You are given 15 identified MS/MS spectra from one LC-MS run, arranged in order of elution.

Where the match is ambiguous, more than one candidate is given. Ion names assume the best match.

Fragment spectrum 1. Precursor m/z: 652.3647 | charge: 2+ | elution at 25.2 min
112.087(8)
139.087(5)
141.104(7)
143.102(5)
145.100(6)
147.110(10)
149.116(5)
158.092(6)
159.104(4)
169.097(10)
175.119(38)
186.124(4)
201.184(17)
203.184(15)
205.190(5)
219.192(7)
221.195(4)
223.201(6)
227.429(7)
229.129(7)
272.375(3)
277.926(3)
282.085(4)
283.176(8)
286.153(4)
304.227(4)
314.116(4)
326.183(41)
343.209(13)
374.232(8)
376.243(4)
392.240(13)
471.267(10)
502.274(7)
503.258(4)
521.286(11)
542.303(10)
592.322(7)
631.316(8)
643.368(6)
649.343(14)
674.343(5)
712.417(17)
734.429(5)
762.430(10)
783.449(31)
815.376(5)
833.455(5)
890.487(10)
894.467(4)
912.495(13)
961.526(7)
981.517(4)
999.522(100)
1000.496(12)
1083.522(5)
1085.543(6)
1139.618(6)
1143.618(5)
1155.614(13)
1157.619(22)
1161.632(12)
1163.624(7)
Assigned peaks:
y1 +R: 175.119
y3 +PA: 343.209
y5 +GA: 471.267
y6 +A: 542.303
y8 +GL: 712.417
y9 +A: 783.449
y10 +E: 912.495
b1 +(+304.21)-S: 392.240
b2 +E: 521.286
b3 +A: 592.322
b4 +G: 649.343
b5 +L: 762.430
b6 +A: 833.455
b7 +G: 890.487
b8 +A: 961.526
y1-NH3: 158.092
y2-NH3: 229.129
y3-NH3: 326.183
y10-H2O: 894.467
a5: 734.429
parent-H2O²⁺: 643.368
int AP-CO: 141.104
int AP: 169.097
immonium R-NH3: 112.087
Top hit: (+304.21)-SEAGLAGAPAR
Chance of being right: 99%
Monoisotopic mass: 1302.7199 Da
Error: -3.8 ppm
Intensity explained: 46%
Bonds covered: 9 of 10
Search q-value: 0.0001
Neutral mass: 1302.715 Da
Order not fixed by the main ion series: P9-A10

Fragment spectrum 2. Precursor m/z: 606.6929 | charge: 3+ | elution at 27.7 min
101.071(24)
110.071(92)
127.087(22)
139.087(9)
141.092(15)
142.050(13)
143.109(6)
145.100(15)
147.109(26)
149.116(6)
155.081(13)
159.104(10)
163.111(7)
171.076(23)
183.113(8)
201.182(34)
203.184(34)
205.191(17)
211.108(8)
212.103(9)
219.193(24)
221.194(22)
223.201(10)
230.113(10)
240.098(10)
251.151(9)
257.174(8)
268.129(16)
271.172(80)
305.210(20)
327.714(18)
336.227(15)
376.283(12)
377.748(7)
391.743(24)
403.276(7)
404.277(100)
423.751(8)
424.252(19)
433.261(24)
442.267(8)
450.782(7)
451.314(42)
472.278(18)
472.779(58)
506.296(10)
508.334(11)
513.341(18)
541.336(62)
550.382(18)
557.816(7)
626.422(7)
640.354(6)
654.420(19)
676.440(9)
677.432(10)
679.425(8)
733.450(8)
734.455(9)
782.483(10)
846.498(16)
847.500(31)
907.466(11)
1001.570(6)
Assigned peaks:
y1 +K(+304.21): 451.314
y2 +V: 550.382
y3 +E: 679.425
b1 +(+304.21)-V: 404.277
b2 +H: 541.336
b2²⁺: 271.172
b3 +L: 654.420
b3²⁺: 327.714
b4 +Q: 782.483
b4²⁺: 391.743
b5²⁺ +T: 442.267
b6²⁺ +Q: 506.296
b5-H2O²⁺: 433.261
a1: 376.283
a2: 513.341
a3: 626.422
int QT-H2O: 212.103
int QT: 230.113
int HL: 251.151
immonium Q: 101.071
immonium H: 110.071
tag ion: 305.210
Top hit: (+304.21)-VHLQTQQEVK(+304.21)
Chance of being right: 99%
Monoisotopic mass: 1817.0621 Da
Error: -2.8 ppm
Intensity explained: 50%
Bonds covered: 9 of 9
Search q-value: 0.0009
Neutral mass: 1817.057 Da
Order not fixed by the main ion series: none

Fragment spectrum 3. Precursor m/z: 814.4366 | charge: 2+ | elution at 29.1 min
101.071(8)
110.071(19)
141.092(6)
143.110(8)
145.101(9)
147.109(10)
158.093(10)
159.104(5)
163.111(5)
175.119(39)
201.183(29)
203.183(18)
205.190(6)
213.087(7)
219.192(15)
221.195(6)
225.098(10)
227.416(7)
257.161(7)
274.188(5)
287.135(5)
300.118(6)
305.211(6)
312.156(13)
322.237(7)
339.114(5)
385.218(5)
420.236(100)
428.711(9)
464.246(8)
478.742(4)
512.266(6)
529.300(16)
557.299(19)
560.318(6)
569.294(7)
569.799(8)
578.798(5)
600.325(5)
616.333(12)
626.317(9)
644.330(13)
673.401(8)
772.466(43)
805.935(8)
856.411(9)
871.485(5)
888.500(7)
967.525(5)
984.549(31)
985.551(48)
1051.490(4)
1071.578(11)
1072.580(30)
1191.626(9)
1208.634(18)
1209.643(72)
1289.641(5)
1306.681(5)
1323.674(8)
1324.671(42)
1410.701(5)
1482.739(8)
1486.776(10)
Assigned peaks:
y1 +R: 175.119
y2 +V: 274.188
y5 +SAQ: 560.318
y6 +L: 673.401
y7 +V: 772.466
y9 +PD: 984.549
y10 +S: 1071.578
y11 +H: 1208.634
b1 +(+304.21)-D: 420.236
b2 +H: 557.299
b3 +S: 644.330
b5 +PD: 856.411
y1-NH3: 158.093
y2-NH3: 257.161
y3-NH3: 385.218
y9-NH3: 967.525
y11-NH3: 1191.626
b3-H2O: 626.317
b8-H2O²⁺: 569.294
a2: 529.300
a3: 616.333
parent-NH3²⁺: 805.935
int PD: 213.087
int HS: 225.098
int SAQ: 287.135
int SPD: 300.118
int PDV: 312.156
immonium Q: 101.071
immonium H: 110.071
tag ion: 305.211
b8-H2O²⁺+i: 569.799
Top hit: (+304.21)-DHSPDVLSAQVR
Chance of being right: 99%
Monoisotopic mass: 1626.8632 Da
Error: -2.8 ppm
Intensity explained: 53%
Bonds covered: 8 of 11
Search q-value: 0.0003
Neutral mass: 1626.859 Da
Order not fixed by the main ion series: P4-D5, S8-Q10

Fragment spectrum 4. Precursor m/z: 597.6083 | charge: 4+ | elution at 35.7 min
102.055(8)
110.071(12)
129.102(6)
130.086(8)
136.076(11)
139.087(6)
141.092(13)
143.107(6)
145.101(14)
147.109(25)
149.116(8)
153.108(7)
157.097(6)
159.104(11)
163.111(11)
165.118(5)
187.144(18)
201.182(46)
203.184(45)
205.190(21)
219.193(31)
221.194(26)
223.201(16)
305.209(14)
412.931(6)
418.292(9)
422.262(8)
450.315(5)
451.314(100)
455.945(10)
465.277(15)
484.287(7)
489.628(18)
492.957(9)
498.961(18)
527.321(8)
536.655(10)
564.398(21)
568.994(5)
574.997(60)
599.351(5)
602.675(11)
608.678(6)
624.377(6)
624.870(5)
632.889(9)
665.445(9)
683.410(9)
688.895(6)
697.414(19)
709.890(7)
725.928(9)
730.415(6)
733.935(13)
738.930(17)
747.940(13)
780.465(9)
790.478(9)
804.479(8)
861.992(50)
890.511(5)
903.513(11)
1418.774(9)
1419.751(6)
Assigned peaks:
y1 +K(+304.21): 451.314
y2 +I: 564.398
y3 +T: 665.445
y4 +D: 780.465
b1 +(+304.21)-L: 418.292
b5²⁺: 632.889
b5³⁺: 422.262
b6²⁺ +E: 697.414
b6³⁺: 465.277
b7²⁺ +T: 747.940
b7³⁺: 498.961
b8²⁺ +L: 804.479
b8³⁺: 536.655
b9²⁺ +D: 861.992
b9³⁺: 574.997
b10³⁺ +T: 608.678
b5-NH3²⁺: 624.377
b6-NH3²⁺: 688.895
b7-H2O²⁺: 738.930
b10-H2O²⁺: 903.513
immonium E: 102.055
tag ion: 305.209
Top hit: (+304.21)-LK(+304.21)REEETLDTIK(+304.21)
Chance of being right: 99%
Monoisotopic mass: 2386.4200 Da
Error: -6.6 ppm
Intensity explained: 46%
Bonds covered: 8 of 11
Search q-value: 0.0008
Neutral mass: 2386.404 Da
Order not fixed by the main ion series: K2-E5

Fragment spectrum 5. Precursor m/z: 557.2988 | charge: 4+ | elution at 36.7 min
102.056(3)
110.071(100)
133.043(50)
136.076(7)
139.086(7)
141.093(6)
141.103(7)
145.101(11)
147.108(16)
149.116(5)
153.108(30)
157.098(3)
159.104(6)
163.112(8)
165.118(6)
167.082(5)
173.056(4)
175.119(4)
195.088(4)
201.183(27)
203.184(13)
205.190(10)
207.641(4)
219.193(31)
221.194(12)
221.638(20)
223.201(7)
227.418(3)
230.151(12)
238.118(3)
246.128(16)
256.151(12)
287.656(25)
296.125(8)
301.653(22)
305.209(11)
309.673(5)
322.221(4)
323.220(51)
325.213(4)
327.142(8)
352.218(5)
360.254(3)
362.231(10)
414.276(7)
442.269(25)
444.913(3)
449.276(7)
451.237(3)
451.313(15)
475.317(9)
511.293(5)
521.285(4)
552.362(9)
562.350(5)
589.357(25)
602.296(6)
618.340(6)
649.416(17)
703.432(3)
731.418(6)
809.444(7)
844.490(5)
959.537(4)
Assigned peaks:
y1 +K(+304.21): 451.313
y2 +T: 552.362
y3 +P: 649.416
y3²⁺: 325.213
b1 +(+304.21)-G: 362.231
b2 +L: 475.317
b3 +N: 589.357
b6 +PGT: 844.490
immonium C(cam): 133.043
tag ion: 305.209
Top hit: (+304.21)-GLNPGTVNSC(+57.02)C(+57.02)IPTK(+304.21)
Chance of being right: 90%
Monoisotopic mass: 2225.1758 Da
Error: -4.3 ppm
Intensity explained: 20%
Bonds covered: 7 of 14
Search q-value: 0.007
Neutral mass: 2225.166 Da
Order not fixed by the main ion series: P4-T6, V7-I12

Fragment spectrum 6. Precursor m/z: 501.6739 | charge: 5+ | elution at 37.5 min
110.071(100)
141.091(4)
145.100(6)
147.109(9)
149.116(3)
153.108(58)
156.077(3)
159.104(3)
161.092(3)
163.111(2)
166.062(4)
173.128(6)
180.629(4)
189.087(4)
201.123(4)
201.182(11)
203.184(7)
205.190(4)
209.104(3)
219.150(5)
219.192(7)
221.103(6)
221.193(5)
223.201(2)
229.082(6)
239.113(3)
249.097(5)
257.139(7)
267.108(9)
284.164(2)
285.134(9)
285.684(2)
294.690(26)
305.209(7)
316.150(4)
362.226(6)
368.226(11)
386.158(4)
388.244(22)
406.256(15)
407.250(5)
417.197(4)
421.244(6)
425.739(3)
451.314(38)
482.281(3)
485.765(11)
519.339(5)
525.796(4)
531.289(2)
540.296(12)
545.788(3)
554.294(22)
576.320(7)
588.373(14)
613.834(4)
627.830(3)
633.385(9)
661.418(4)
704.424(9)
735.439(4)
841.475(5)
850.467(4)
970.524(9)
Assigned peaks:
y1 +K(+304.21): 451.314
y2 +H: 588.373
y2²⁺: 294.690
y3 +F: 735.439
y3²⁺: 368.226
y4 +D: 850.467
y4²⁺: 425.739
y4³⁺: 284.164
y5²⁺ +L: 482.281
y6²⁺ +S: 525.796
y7²⁺ +T: 576.320
b1 +(+304.21)-T: 406.256
b2 +L: 519.339
b3 +N: 633.385
b4 +A: 704.424
b5 +H: 841.475
b5²⁺: 421.244
b6 +E: 970.524
b6²⁺: 485.765
b7²⁺ +H: 554.294
b8²⁺ +F: 627.830
b7-NH3²⁺: 545.788
int TS-CO: 161.092
int VT-CO: 173.128
int TS: 189.087
int VT: 201.123
int AH: 209.104
int HE-CO: 239.113
int HE-H2O: 249.097
int HF-CO: 257.139
int HE: 267.108
int HF: 285.134
int SLD: 316.150
int TSLD: 417.197
immonium H: 110.071
tag ion: 305.209
Top hit: (+304.21)-TLNAHEHFVTSLDFHK(+304.21)
Chance of being right: 99%
Monoisotopic mass: 2503.3433 Da
Error: -4.1 ppm
Intensity explained: 64%
Bonds covered: 15 of 15
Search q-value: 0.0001
Neutral mass: 2503.333 Da
Order not fixed by the main ion series: none

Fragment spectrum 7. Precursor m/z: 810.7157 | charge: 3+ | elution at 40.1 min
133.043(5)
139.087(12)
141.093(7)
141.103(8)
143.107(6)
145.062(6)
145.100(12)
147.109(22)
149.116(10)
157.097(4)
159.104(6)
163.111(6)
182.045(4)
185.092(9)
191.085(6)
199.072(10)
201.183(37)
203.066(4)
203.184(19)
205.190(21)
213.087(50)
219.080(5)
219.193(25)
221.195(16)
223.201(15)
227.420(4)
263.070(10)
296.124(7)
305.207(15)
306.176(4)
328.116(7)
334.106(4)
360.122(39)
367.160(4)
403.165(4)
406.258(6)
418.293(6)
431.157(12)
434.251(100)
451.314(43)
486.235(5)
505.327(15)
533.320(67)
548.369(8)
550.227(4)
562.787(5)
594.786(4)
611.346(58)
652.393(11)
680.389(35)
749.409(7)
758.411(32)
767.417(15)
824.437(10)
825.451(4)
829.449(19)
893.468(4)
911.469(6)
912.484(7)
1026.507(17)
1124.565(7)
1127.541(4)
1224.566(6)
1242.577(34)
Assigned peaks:
y1 +K(+304.21): 451.314
y2 +C(+57.02): 611.346
y2²⁺: 306.176
y3 +F: 758.411
y4 +A: 829.449
y7²⁺ +PDM(+15.99): 594.786
b1 +(+304.21)-E: 434.251
b2 +V: 533.320
b3 +F: 680.389
b4 +S: 767.417
b5 +G: 824.437
b6 +S: 911.469
b7 +D: 1026.507
b8 +T: 1127.541
b9 +D: 1242.577
y5-CH4SO: 912.484
y7-CH4SO: 1124.565
y7-CH4SO²⁺: 562.787
b4-H2O: 749.409
b6-H2O: 893.468
b9-H2O: 1224.566
a1: 406.258
a2: 505.327
a3: 652.393
int DP-CO: 185.092
int M(+15.99)A-CO: 191.085
int SD: 203.066
int DP: 213.087
int M(+15.99)A: 219.080
int DM(+15.99): 263.070
int DM(+15.99)A: 334.106
int PDM(+15.99): 360.122
int PDM(+15.99)A: 431.157
immonium C(cam): 133.043
Top hit: (+304.21)-EVFSGSDTDPDM(+15.99)AFC(+57.02)K(+304.21)
Chance of being right: 99%
Monoisotopic mass: 2429.1340 Da
Error: -3.6 ppm
Intensity explained: 68%
Bonds covered: 13 of 15
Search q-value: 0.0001
Neutral mass: 2429.125 Da
Order not fixed by the main ion series: P10-M12

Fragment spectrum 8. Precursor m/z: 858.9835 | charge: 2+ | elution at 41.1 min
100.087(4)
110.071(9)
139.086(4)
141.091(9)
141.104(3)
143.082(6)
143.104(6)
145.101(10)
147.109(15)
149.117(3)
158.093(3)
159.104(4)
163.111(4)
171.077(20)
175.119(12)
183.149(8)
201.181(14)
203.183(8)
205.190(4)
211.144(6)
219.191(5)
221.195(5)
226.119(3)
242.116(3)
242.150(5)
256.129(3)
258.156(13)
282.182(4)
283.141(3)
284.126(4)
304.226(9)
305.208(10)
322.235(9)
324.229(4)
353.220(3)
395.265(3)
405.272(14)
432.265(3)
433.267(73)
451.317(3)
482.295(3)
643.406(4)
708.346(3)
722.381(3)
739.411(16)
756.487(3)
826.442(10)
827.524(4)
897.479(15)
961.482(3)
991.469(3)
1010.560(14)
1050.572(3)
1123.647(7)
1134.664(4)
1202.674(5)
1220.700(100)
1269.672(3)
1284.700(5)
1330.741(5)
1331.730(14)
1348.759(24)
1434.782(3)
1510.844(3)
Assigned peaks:
y1 +R: 175.119
y9: 961.482
y12 +PLL: 1284.700
b1 +(+304.21)-Q: 433.267
b3 +PL: 643.406
b4 +L: 756.487
b5 +A: 827.524
y1-NH3: 158.093
y2-CH4SO: 258.156
y7-CH4SO: 739.411
y8-CH4SO: 826.442
y9-CH4SO: 897.479
y10-CH4SO: 1010.560
y11-CH4SO: 1123.647
y12-CH4SO: 1220.700
a1: 405.272
int ASP: 256.129
int PAL: 282.182
int PLL: 324.229
int PALA: 353.220
int PLLA: 395.265
int PLLAS: 482.295
Top hit: (+304.21)-QPLLASPALAEM(+15.99)R
Chance of being right: 90%
Monoisotopic mass: 1715.9547 Da
Error: -1.3 ppm
Intensity explained: 54%
Bonds covered: 5 of 12
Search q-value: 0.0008
Neutral mass: 1715.952 Da
Order not fixed by the main ion series: P2-L3, S6-M12

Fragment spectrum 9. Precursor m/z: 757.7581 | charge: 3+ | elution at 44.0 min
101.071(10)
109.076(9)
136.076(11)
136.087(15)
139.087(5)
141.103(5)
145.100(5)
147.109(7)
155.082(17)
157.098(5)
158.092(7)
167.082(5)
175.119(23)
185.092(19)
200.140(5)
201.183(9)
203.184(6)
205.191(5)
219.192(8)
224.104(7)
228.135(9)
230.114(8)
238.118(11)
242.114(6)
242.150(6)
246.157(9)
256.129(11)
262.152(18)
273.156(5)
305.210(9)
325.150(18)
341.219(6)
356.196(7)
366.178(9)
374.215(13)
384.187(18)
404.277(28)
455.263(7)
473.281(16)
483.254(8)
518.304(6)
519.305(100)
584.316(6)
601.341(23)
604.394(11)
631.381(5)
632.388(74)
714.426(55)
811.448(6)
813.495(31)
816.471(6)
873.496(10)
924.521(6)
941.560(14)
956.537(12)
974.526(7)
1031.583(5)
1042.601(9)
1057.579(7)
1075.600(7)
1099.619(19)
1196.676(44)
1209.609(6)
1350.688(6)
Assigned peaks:
y1 +R: 175.119
y2 +A: 246.157
y3 +Q: 374.215
y4 +V: 473.281
y5 +Q: 601.341
y6 +L: 714.426
y7 +V: 813.495
y8 +Q: 941.560
y9 +T: 1042.601
y10 +G: 1099.619
y11 +P: 1196.676
b1 +(+304.21)-V: 404.277
b2 +D: 519.305
b3 +L: 632.388
b5 +PS: 816.471
b6 +G: 873.496
b8 +TT: 1075.600
y1-NH3: 158.092
y5-NH3: 584.316
y8-NH3: 924.521
y16-H2O²⁺: 811.448
b7-H2O: 956.537
b8-H2O: 1057.579
a3: 604.394
int PG: 155.082
int PS-CO: 157.098
int PS-H2O: 167.082
int PS: 185.092
int QV-CO: 200.140
int PSG-H2O: 224.104
int QV: 228.135
int TQ: 230.114
int TPG-H2O: 238.118
int PSG: 242.114
int LQ: 242.150
int TPG: 256.129
int QVL: 341.219
int PGTQ: 384.187
int PGTQV: 483.254
immonium Q: 101.071
Top hit: (+304.21)-VDLPSGTTPGTQVLQVQAR
Chance of being right: 99%
Monoisotopic mass: 2270.2537 Da
Error: -0.5 ppm
Intensity explained: 78%
Bonds covered: 16 of 18
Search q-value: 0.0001
Neutral mass: 2270.252 Da
Order not fixed by the main ion series: P4-S5

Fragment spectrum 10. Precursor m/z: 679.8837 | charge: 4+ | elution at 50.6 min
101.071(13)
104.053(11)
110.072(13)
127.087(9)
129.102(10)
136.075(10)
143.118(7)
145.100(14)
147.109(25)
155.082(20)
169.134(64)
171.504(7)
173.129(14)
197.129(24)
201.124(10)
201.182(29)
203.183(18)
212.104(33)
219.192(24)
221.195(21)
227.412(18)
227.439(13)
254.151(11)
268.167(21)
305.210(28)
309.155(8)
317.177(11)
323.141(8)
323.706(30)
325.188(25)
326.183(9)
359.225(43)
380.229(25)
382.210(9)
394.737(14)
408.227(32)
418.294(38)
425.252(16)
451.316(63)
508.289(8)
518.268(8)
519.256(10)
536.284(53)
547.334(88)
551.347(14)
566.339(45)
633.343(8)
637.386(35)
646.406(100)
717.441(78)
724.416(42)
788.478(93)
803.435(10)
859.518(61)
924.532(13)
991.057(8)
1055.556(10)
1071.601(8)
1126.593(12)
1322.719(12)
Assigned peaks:
y1 +K(+304.21): 451.316
y2 +D: 566.339
y3 +A: 637.386
y4 +S: 724.416
y6 +SL: 924.532
y7 +M: 1055.556
y8 +A: 1126.593
y10 +PV: 1322.719
b1 +(+304.21)-L: 418.294
b2 +E: 547.334
b3 +V: 646.406
b4 +A: 717.441
b5 +A: 788.478
b6 +A: 859.518
int PG-CO: 127.087
int PG: 155.082
int PV-CO: 169.134
int SL-CO: 173.129
int PV: 197.129
int SL: 201.124
int PGG: 212.104
int PGGP: 309.155
immonium Q: 101.071
immonium M: 104.053
tag ion: 305.210
Top hit: (+304.21)-LEVAAAPGGPVQPVAMSLSADK(+304.21)
Chance of being right: 99%
Monoisotopic mass: 2715.5091 Da
Error: -1.2 ppm
Intensity explained: 61%
Bonds covered: 14 of 21
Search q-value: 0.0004
Neutral mass: 2715.506 Da
Order not fixed by the main ion series: P7-Q12, P13-V14, S17-L18

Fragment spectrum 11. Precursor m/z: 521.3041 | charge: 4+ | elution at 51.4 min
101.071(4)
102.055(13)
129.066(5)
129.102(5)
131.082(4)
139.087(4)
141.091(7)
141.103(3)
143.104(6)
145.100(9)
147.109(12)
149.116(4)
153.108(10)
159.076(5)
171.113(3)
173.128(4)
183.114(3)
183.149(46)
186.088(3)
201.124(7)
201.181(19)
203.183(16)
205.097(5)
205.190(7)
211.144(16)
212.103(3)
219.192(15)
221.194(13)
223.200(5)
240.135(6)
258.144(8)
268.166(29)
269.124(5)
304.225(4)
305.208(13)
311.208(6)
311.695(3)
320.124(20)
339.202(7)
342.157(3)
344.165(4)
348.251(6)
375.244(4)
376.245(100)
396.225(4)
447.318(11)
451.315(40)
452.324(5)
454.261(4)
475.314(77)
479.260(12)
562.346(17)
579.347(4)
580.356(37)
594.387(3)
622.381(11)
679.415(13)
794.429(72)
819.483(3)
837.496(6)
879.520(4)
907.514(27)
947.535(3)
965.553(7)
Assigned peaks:
y1 +K(+304.21): 451.315
y2 +E: 580.356
y5 +GTV: 837.496
y7 +GA: 965.553
b1 +(+304.21)-A: 376.245
b2 +V: 475.314
b3 +F: 622.381
b5 +GD: 794.429
b6 +L: 907.514
y2-H2O: 562.346
y5-H2O: 819.483
y7-H2O: 947.535
y9-H2O²⁺: 579.347
a1: 348.251
a2: 447.318
a3: 594.387
a6: 879.520
int GA-CO: 101.071
int GA: 129.066
int GT-CO: 131.082
int GT: 159.076
int LG: 171.113
int TV-CO: 173.128
int LP-CO: 183.149
int GAG: 186.088
int TV: 201.124
int FG: 205.097
int LP: 211.144
int GTV: 258.144
int PLG: 268.166
int FGD: 320.124
int PLGA: 339.202
immonium E: 102.055
tag ion: 305.208
Top hit: (+304.21)-AVFGDLPLGAGTVEK(+304.21)
Chance of being right: 99%
Monoisotopic mass: 2081.1982 Da
Error: -5.2 ppm
Intensity explained: 74%
Bonds covered: 9 of 14
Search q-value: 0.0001
Neutral mass: 2081.187 Da
Order not fixed by the main ion series: G4-D5, P7-L8, G9-A10, G11-V13

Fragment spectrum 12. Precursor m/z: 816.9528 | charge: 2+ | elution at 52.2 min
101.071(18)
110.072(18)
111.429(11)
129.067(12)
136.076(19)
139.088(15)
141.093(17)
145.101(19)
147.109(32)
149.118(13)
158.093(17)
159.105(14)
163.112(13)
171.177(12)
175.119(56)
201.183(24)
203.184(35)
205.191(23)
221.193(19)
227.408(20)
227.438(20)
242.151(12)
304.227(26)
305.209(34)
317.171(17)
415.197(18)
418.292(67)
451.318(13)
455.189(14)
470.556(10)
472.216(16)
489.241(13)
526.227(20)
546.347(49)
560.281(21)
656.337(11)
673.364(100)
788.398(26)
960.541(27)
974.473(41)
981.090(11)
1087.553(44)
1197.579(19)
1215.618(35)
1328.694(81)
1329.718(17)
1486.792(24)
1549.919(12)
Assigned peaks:
y1 +R: 175.119
y4 +GQE: 489.241
y5 +A: 560.281
y6 +I: 673.364
y7 +D: 788.398
y8 +W: 974.473
y9 +L: 1087.553
y10 +Q: 1215.618
b1 +(+304.21)-L: 418.292
b2 +Q: 546.347
b5 +LWD: 960.541
y1-NH3: 158.093
y3-NH3: 415.197
y4-NH3: 472.216
y6-NH3: 656.337
y10-H2O: 1197.579
int AG: 129.067
int QL: 242.151
immonium Q: 101.071
Top hit: (+304.21)-LQLWDIAGQER
Chance of being right: 99%
Monoisotopic mass: 1631.8938 Da
Error: -1.7 ppm
Intensity explained: 50%
Bonds covered: 8 of 10
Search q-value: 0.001
Neutral mass: 1631.891 Da
Order not fixed by the main ion series: G8-E10

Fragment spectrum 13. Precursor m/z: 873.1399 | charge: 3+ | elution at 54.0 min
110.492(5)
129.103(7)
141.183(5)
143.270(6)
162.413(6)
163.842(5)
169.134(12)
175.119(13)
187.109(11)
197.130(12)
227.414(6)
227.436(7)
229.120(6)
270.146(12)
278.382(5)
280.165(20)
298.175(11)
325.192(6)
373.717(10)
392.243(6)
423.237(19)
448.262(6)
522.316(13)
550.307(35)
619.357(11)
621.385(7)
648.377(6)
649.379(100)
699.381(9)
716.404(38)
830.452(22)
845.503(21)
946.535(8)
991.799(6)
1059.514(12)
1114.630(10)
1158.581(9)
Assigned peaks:
y1 +R: 175.119
y3 +FT: 423.237
y5 +PV: 619.357
y6 +P: 716.404
y7 +N: 830.452
y9 +ND: 1059.514
y10 +V: 1158.581
b1 +(+304.21)-S: 392.243
b3 +SA: 550.307
b4 +V: 649.379
b6 +PV: 845.503
b7 +T: 946.535
y6-NH3: 699.381
b9-H2O: 1114.630
a3: 522.316
a4: 621.385
int VP-CO: 169.134
int VP: 197.130
int PVT-H2O: 280.165
int PVT: 298.175
Top hit: (+304.21)-SSAVPVTVSVLDVNDNPPVFTR
Chance of being right: 99%
Monoisotopic mass: 2616.4066 Da
Error: -3.3 ppm
Intensity explained: 77%
Bonds covered: 12 of 21
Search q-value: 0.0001
Neutral mass: 2616.398 Da
Order not fixed by the main ion series: S2-A3, P5-V6, V8-D12, N14-D15, P18-V19, F20-T21

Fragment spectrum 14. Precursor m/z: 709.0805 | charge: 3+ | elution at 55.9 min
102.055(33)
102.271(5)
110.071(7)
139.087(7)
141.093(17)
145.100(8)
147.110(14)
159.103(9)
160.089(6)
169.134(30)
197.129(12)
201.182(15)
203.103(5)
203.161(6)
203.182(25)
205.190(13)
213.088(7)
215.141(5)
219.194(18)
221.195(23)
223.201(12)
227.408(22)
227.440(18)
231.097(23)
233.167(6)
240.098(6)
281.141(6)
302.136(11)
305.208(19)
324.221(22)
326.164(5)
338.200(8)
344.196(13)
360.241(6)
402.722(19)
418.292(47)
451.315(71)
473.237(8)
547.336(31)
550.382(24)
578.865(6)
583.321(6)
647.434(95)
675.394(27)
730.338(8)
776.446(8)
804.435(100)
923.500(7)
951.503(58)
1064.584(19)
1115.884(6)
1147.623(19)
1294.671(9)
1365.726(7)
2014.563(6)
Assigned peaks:
y1 +K(+304.21): 451.315
y2 +V: 550.382
y3 +P: 647.434
y3²⁺: 324.221
b1 +(+304.21)-I: 418.292
b2 +E: 547.336
b3 +Q: 675.394
b4 +E: 804.435
b5 +F: 951.503
b6 +L: 1064.584
b8 +TE: 1294.671
y8-H2O²⁺: 578.865
b7-H2O: 1147.623
int PV-CO: 169.134
int PV: 197.129
int TE: 231.097
immonium E: 102.055
tag ion: 305.208
Top hit: (+304.21)-IEQEFLTEALPVK(+304.21)
Chance of being right: 99%
Monoisotopic mass: 2124.2292 Da
Error: -4.5 ppm
Intensity explained: 63%
Bonds covered: 10 of 12
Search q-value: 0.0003
Neutral mass: 2124.220 Da
Order not fixed by the main ion series: T7-E8, A9-L10

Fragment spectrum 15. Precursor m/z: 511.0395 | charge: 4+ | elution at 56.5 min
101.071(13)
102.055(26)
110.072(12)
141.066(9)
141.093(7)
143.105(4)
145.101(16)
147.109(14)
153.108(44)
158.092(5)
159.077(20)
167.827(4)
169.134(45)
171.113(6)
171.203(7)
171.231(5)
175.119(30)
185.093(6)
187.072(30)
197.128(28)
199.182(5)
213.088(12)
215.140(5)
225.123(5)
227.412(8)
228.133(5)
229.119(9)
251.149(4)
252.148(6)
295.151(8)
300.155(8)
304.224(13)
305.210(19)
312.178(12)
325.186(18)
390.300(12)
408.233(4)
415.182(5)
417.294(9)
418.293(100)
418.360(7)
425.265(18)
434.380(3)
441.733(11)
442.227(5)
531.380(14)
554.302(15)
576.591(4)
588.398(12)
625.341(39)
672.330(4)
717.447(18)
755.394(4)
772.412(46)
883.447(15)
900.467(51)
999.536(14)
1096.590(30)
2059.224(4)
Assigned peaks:
y1 +R: 175.119
y2 +H: 312.178
y3 +L: 425.265
y4 +E: 554.302
y5 +A: 625.341
y6 +F: 772.412
y7 +Q: 900.467
y8 +V: 999.536
y9 +P: 1096.590
b1 +(+304.21)-L: 418.293
b2 +L: 531.380
b3 +G: 588.398
b4 +E: 717.447
y1-NH3: 158.092
y2-NH3: 295.151
y3-NH3: 408.233
y7-NH3: 883.447
y7-H2O²⁺: 441.733
y7-NH3²⁺: 442.227
a1: 390.300
int GE-CO: 159.077
int PV-CO: 169.134
int LG: 171.113
int DP-CO: 185.093
int GE: 187.072
int PV: 197.128
int DP: 213.088
int VQ: 228.133
int LD: 229.119
int LH: 251.149
int LGE: 300.155
int PVQ: 325.186
int GELD: 415.182
int PVQFAE: 672.330
immonium Q: 101.071
immonium E: 102.055
immonium H: 110.072
tag ion: 305.210
Top hit: (+304.21)-LLGELDPVQFAELHR
Chance of being right: 99%
Monoisotopic mass: 2040.1311 Da
Error: -1.1 ppm
Intensity explained: 80%
Bonds covered: 13 of 14
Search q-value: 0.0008
Neutral mass: 2040.129 Da
Order not fixed by the main ion series: L5-D6

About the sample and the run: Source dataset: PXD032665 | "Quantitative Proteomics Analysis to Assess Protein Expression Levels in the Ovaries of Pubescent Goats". The sample derives from Capra hircus. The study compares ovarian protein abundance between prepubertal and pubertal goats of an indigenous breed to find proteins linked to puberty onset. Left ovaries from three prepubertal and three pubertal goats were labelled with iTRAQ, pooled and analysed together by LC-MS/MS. Conditions of this sample: strain: Anhui white goat; material: ovary; itraq mix: prepubertal and pubertal ovaries. Enzymatic digestion was performed using trypsin. MS/MS acquired on Q Exactive HF.